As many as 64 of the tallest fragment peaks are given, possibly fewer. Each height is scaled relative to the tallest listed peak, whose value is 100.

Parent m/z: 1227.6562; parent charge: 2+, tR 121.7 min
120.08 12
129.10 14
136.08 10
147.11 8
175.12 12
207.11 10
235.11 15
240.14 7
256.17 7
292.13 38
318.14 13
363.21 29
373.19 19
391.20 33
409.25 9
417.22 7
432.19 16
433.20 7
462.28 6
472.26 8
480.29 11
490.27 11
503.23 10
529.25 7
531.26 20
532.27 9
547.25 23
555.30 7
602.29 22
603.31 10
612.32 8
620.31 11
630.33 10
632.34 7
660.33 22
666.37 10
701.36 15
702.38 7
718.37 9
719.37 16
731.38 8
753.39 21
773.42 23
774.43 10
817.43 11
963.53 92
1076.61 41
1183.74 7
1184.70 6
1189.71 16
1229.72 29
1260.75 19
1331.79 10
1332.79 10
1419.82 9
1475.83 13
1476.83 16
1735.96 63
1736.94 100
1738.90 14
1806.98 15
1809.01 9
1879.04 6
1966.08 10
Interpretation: SFGVVSAAPYGSAAILPISWAYVK
Posterior probability: 99%
Chemical formula: C118H176N26O31; Theoretical neutral mass: 2453.2995 Da; Matched intensity: 61%; Bond coverage: 17 of 23; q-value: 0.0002
Ion assignments:
- 147.11: y1
- 409.25: y3
- 480.29: y4
- 666.37: y5
- 753.39: y6
- 963.53: y8
- 1076.61: y9
- 1189.71: y10
- 1260.75: y11
- 1331.79: y12
- 1475.83: y14
- 1735.96: y16
- 1806.98: y17
- 235.11: b2
- 292.13: b3
- 391.20: b4
- 490.27: b5
- 719.37: b8
- 129.10: y1-H2O
- 462.28: y4-H2O
- 373.19: b4-H2O
- 472.26: b5-H2O
- 630.33: b7-H2O
- 701.36: b8-H2O
- 207.11: a2
- 363.21: a4
- 240.14: internal AAP
- 256.17: internal GVV
- 318.14: internal PYG
- 547.25: internal PYGSAA
- 555.30: internal PISWA
- 120.08: imm(F)
- 136.08: imm(Y)
- 1332.79: y12 iso1
- 1476.83: y14 iso1

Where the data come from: The digest was prepared with trypsin. For these measurements the instrument was Q Exactive HF.